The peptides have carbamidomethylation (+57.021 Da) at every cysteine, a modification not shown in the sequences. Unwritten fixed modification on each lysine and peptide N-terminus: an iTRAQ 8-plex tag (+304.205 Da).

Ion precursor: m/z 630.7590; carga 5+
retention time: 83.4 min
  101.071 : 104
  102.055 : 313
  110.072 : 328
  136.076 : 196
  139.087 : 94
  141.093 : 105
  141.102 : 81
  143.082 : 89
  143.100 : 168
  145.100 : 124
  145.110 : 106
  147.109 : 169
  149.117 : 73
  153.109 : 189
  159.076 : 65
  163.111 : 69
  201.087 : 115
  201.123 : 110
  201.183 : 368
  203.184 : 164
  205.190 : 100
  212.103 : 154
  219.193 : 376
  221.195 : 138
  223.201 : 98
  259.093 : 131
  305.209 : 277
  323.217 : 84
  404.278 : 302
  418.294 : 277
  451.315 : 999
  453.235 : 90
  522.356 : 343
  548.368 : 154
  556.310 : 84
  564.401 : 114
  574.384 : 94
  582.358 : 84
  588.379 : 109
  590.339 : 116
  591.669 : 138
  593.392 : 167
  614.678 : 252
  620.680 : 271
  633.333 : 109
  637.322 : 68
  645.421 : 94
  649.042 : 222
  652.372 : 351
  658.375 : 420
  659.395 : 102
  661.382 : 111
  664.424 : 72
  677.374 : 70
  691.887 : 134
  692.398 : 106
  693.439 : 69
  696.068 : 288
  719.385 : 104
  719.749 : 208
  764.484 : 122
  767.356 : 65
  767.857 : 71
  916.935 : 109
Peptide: VLEELHKAEDSLLAAEEAAAK
Confidence in the match: 0.99
Modifications: only the fixed ones; Chemical formula: C118[13C]21H233N34[15N]3O44; Theoretical neutral mass: 3148.7748 Da; Error: -5.1 ppm; Protein match: Isoform 6 of Tropomyosin alpha-1 chain (TPM1, P09493-6); Location: 60-80; Precursor neutral mass: 3148.759 Da; Order taken from the database: L2-D10, A15-E17
Ion assignments: 451.315 (y(1)), 522.356 (y(2)), 593.392 (y(3)), 664.424 (y(4)), 404.278 (b(1)), 591.669 (b(10)³⁺), 620.680 (b(11)³⁺), 658.375 (b(12)³⁺), 696.068 (b(13)³⁺), 719.749 (b(14)³⁺), 102.055 (Imm-E), 110.072 (Imm-H), 305.209 (whole tag)

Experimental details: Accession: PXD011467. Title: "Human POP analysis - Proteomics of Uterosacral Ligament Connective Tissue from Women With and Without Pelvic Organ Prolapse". Sampled organism(s): Homo sapiens. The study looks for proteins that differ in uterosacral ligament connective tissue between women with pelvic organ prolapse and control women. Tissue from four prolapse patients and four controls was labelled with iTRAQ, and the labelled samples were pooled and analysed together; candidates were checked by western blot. The sample: material: uterosacral ligament connective tissue. enzyme=trypsin. Acquisition instrument: Q Exactive.